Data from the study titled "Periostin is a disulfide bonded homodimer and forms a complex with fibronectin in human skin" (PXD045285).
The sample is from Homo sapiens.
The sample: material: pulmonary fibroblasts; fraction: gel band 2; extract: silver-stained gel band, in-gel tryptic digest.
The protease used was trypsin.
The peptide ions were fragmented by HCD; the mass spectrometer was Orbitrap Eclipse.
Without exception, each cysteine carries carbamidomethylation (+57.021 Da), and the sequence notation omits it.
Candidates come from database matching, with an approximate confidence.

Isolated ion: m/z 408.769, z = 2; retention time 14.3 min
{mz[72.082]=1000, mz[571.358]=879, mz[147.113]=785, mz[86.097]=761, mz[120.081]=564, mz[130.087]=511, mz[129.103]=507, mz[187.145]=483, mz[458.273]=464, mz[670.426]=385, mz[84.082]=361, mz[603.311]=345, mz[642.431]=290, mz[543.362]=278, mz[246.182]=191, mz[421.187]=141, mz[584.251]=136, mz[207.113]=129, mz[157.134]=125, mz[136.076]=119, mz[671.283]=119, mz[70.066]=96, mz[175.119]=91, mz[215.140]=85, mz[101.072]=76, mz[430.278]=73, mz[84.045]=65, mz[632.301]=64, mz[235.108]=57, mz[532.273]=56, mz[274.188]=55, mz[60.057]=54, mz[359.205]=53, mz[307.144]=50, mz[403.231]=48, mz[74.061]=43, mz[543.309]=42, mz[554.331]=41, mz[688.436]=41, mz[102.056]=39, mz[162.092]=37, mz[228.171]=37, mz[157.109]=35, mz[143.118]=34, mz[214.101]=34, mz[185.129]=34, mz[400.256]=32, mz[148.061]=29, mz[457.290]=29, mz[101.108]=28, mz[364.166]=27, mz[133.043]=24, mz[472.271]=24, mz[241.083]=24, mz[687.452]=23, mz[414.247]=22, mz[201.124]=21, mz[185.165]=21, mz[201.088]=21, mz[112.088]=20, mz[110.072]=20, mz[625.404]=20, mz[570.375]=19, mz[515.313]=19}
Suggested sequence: RTTVLVK
Confidence: 90%
Mods: none | Bonds covered: 4 of 6 | Protein: Alpha-2-macroglobulin (A2M, Q7SIH1) | Stretches of unproven order: R1-T3
Interpreted peaks:
immonium V: 72.082
immonium T: 74.061
immonium K-NH3: 84.082
immonium L/I: 86.097
immonium K: 101.108
immonium R-NH3: 112.088
y1-H2O+: 129.103
y1-NH3+: 130.087
y1+: 147.113
TV internal: 201.124
y2-H2O+: 228.171
y2+: 246.182
b3+: 359.205
prec-NH3++: 400.256
a4+: 430.278
b4+: 458.273
a5+: 543.362
b5-NH3+: 554.331
b5+: 571.358
a6+: 642.431
b6+: 670.426